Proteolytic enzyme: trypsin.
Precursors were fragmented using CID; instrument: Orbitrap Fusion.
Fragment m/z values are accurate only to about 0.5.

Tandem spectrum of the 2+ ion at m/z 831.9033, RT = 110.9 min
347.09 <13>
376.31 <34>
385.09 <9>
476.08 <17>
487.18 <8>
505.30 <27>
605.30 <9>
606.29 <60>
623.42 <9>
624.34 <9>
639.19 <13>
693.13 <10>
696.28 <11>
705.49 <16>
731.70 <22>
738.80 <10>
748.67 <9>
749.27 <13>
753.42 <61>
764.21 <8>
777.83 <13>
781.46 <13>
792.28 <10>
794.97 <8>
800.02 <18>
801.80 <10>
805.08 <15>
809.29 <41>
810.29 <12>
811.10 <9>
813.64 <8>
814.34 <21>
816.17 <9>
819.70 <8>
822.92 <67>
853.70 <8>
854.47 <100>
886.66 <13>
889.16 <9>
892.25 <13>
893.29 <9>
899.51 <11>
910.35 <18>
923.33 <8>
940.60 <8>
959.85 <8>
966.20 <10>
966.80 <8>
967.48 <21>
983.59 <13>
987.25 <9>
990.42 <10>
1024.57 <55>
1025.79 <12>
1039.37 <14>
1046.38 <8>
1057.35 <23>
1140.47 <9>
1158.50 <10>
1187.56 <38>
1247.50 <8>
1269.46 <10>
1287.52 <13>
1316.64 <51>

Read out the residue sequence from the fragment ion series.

The precursor's neutral mass is 1661.792 Da, given m/z 831.9033 and charge 2+.

y ions in order from the C-terminus, measured from water plus a proton (19.018):
y1 376.31: +357.29 = K(+229.16)
y2 505.30: +128.99 = E
y3 606.29: +100.99 = T
y4 753.42: +147.13 = F
y5 854.47: +101.05 = T
y6 967.48: +113.01 = L/I
y7 1024.57: +57.09 = G
y8 1187.56: +162.99 = Y
y9 1316.64: +129.08 = E
From the last y ion up to MH+: 346.16 = tentatively C(+57.02) + W, order unknown

Starting from a proton (1.007), the b series reads from the N-terminus:
b2 347.09: +346.08 = tentatively C(+57.02) + W, order unknown
b3 476.08: +128.99 = E
b4 639.19: +163.11 = Y
b5 696.28: +57.09 = G
b6 809.29: +113.01 = L/I
b7 910.35: +101.06 = T
b8 1057.35: +147.00 = F
b9 1158.50: +101.15 = T
b10 1287.52: +129.02 = E
Remainder from the last b ion to MH+ minus water: 357.27 = K(+229.16)

Together the steps give [gap 346.08]EYGLTFTEK[+229.1629], with each open stretch written as its mass. L = Leu or Ile.

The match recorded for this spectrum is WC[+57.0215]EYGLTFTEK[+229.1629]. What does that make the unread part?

Gap 346.08 -> WC[+57.0215] (346.110)
Its calculated mass is 1661.796 Da, and the precursor gives 1661.792.

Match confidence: 0.99
Fragment annotation:
mz,ion
347.09,b2
376.31,y1
476.08,b3
487.18,y2-H2O
505.30,y2
606.29,y3
639.19,b4
696.28,b5
738.80,y10²⁺
753.42,y4
809.29,b6
810.29,b6+i
822.92,precursor-H2O²⁺
854.47,y5
892.25,b7-H2O
893.29,b7-H2O+i
910.35,b7
967.48,y6
1024.57,y7
1039.37,b8-H2O
1057.35,b8
1140.47,b9-H2O
1158.50,b9
1187.56,y8
1269.46,b10-H2O
1287.52,b10
1316.64,y9